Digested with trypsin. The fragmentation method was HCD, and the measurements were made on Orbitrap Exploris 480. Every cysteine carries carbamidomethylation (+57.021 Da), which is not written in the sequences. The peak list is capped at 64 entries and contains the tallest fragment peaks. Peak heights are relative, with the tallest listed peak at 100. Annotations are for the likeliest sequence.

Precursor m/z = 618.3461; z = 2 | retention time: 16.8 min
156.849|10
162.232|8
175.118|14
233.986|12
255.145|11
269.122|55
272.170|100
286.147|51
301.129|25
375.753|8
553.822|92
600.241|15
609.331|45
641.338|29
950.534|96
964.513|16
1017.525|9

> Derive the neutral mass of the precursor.
By the relation M = (m/z − 1.00728) × 2, M is 1234.678 Da.

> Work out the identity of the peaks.
y2 at 272.170, y9 at 950.534, y10(2+) at 553.822, b2-17 at 269.122, b2 at 286.147, p-18(2+) at 609.331, y6 at 641.338, b9 at 964.513, y1 at 175.118, y2-17 at 255.145

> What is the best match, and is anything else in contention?
ERPLVPNSAPR [99%]